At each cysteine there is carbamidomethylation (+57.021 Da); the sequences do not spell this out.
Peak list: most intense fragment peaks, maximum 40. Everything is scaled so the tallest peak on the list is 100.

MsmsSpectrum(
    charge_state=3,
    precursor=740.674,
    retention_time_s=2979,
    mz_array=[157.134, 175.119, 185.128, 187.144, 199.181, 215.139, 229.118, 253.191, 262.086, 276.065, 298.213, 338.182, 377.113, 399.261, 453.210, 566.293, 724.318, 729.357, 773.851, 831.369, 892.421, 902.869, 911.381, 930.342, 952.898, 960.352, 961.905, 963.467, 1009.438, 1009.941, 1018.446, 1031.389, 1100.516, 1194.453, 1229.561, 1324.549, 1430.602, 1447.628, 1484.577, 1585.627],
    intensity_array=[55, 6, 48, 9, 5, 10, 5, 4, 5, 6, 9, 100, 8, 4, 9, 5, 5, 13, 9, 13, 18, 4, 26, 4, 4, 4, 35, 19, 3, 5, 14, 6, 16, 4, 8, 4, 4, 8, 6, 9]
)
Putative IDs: {"ALLTCDVW(diox)EHAYYIDYR": 0.90}
Molecular formula: C101H142N24O31S; Explained intensity: 88%; Cleavages seen: 14 of 16; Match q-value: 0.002; From protein: Superoxide dismutase (sodA, Q0KE13); Organism: Cupriavidus necator; Neutral mass: 2219.000 Da; Stretches of unproven order: A1-L2, H10-A11
Fragment assignments: a2 157.134, y1 175.119, b2 185.128, internal-LT-28 187.144, internal-LT 215.139, internal-ID 229.118, internal-TC 262.086, internal-CD 276.065, b3 298.213, y2 338.182, internal-TCD 377.113, b4 399.261, y3 453.210, y4 566.293, y10(2+) 724.318, y5 729.357, y11(2+) 773.851, y12(2+) 831.369, y6 892.421, y13-17(2+) 902.869, y13(2+) 911.381, y14-18(2+) 952.898, y14(2+) 961.905, y15-18(2+) 1009.438, y15-17(2+) 1009.941, y15(2+) 1018.446, y8 1100.516, y9 1229.561, y10-17 1430.602, y10 1447.628

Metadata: Organism: Cupriavidus necator H16. Recorded for this sample: strain: H16 (DSM 428); genome: GCA_000009285.2; material: whole cells; setting: chemostat steady state; medium: minimal medium, ammonium limitation (fructose carbon source); dilution rate: 0.25 per hour. Enzymatic digestion was performed using trypsin. The measurements used Q Exactive HF as the mass spectrometer and HCD for fragmentation.